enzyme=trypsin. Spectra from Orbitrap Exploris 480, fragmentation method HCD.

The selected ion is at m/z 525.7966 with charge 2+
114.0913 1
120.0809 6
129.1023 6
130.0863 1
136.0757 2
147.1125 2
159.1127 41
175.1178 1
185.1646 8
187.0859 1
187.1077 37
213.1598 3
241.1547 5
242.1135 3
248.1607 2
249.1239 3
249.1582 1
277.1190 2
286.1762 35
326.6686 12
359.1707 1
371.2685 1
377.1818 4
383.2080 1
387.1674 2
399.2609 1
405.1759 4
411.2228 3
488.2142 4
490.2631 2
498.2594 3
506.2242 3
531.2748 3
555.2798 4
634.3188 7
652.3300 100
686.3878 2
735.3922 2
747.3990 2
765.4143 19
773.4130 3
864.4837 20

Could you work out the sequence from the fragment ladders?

The uncharged mass of the precursor at m/z 525.7966 (2+) is 1049.579 Da.

y series read C-terminus first; origin at water plus a proton (19.018):
y1 147.1125: +128.0947 = K
y2 248.1607: +101.0482 = T
y3 411.2228: +163.0621 = Y
y4 498.2594: +87.0366 = S
y5 555.2798: +57.0204 = G
y6 652.3300: +97.0502 = P
y7 765.4143: +113.0843 = L/I
y8 864.4837: +99.0694 = V
Taking the last y ion from MH+ leaves 186.10 = a gap that may be S + V (this step gives no order)

Take a proton (1.007) as the start and read the b series from the N-terminus:
b2 187.1077: +186.1004 = a gap that may be S + V (this step gives no order)
b3 286.1762: +99.0685 = V
b4 399.2609: +113.0847 = L/I

The steps fix <186.1004>VLPGSYTK, where a mass stands for residues that they leave open. L is written for L/I.

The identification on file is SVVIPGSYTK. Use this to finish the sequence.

186.1004 = SV (calculated 186.100)
Total: 1049.576 Da calculated, 1049.579 Da from the precursor.

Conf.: 0.99
Ions assigned: y_1 at 147.1125, y_2 at 248.1607, y_3 at 411.2228, y_4 at 498.2594, y_5 at 555.2798, y_6 at 652.3300, y_6^2 at 326.6686, y_7 at 765.4143, y_7^2 at 383.2080, y_8 at 864.4837, b_2 at 187.1077, b_3 at 286.1762, b_4 at 399.2609, y_1-H2O at 129.1023, y_1-NH3 at 130.0863, y_6-H2O at 634.3188, y_7-H2O at 747.3990, a_2 at 159.1127, a_4 at 371.2685, internal VI-CO at 185.1646, internal VI at 213.1598, internal PGS at 242.1135, internal PGSY at 405.1759, internal PGSYT at 506.2242, immonium Y at 136.0757